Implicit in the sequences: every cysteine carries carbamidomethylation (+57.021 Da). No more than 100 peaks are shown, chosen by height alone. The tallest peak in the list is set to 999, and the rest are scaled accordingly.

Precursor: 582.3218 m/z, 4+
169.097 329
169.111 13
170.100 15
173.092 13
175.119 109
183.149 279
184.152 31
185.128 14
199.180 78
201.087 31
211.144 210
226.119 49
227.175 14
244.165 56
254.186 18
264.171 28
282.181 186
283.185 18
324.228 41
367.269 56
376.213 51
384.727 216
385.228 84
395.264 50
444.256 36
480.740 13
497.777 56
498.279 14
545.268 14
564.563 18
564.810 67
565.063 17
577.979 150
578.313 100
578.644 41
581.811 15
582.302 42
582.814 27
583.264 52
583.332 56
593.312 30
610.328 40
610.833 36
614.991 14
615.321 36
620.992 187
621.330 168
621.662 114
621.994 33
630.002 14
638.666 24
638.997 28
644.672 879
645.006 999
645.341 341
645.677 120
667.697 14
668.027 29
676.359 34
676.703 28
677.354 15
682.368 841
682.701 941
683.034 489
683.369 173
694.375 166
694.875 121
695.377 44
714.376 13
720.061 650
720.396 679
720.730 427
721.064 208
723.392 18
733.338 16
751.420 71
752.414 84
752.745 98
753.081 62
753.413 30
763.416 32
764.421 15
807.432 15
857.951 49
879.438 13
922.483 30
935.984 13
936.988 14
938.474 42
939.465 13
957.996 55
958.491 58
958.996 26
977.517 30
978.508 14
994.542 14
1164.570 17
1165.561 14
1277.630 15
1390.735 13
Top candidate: APLIAETSRPAPQPEPARPTAR
P(correct): 99%
Modifications: none | Error: +1.2 ppm | Intensity explained: 92% | Cleavages seen: 12 of 21 | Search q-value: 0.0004 | Protein match: Cell division protein FtsZ (ftsZ, B8H080) | Protein's organism: Caulobacter vibrioides | Observed mass: 2325.258 Da | Termini: one end was not made by the enzyme
Annotation: 169.097 is b2+, 170.100 is b2+ isotope, 173.092 is TA internal, 175.119 is y1+, 183.149 is PL-CO internal, 184.152 is PL-CO internal isotope, 185.128 is IA internal, 199.180 is LI-CO internal, 201.087 is AE internal, 211.144 is PL internal, 226.119 is PQ internal, 227.175 is LI internal, 254.186 is a3+, 264.171 is b3-H2O+, 282.181 is b3+, 283.185 is b3+ isotope, 324.228 is PLI internal, 367.269 is a4+, 376.213 is y7-NH3++, 384.727 is y7++, 385.228 is y7++ isotope, 395.264 is b4+, 444.256 is y4+, 497.777 is y9++, 498.279 is y9++ isotope, 564.563 is y21++++, 577.979 is y16+++, 578.313 is y16+++ isotope, 578.644 is y16+++ 2nd isotope, 610.328 is y11++, 610.833 is y11++ isotope, 620.992 is y17+++, 621.330 is y17+++ isotope, 621.662 is y17+++ 2nd isotope, 621.994 is y17+++ 3rd isotope, 644.672 is y18+++, 645.006 is y18+++ isotope, 645.341 is y18+++ 2nd isotope, 645.677 is y18+++ 3rd isotope, 682.368 is y19+++, 682.701 is y19+++ isotope, 683.034 is y19+++ 2nd isotope, 683.369 is y19+++ 3rd isotope, 694.375 is y13++, 694.875 is y13++ isotope, 695.377 is y13++ 2nd isotope, 720.061 is y20+++, 720.396 is y20+++ isotope, 720.730 is y20+++ 2nd isotope, 721.064 is y20+++ 3rd isotope, 751.420 is y7-NH3+, 752.414 is y21+++, 752.745 is y21+++ isotope, 753.081 is y21+++ 2nd isotope, 753.413 is y21+++ 3rd isotope, 763.416 is y14-H2O++, 807.432 is y15-NH3++, 857.951 is y16-NH3++, 957.996 is y18-NH3++, 958.491 is y18-NH3++ isotope, 958.996 is y18-NH3++ 2nd isotope, 977.517 is y9-NH3+, 994.542 is y9+

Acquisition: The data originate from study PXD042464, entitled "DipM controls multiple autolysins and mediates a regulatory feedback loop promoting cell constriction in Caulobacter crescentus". The sample originates from Caulobacter vibrioides. Formaldehyde-crosslinked cells grown in M2G with xylose were lysed (French press, Triton X-100), anti-FLAG magnetic bead pull-down, on-bead trypsin digestion, C18 cleanup, LC-MS/MS on Q Exactive Plus. Conditions of this sample: strain: NA1000 derivative; material: cells; extract: anti-FLAG co-immunoprecipitation after formaldehyde crosslinking. Digestion: trypsin. Measured on Q Exactive Plus (HCD).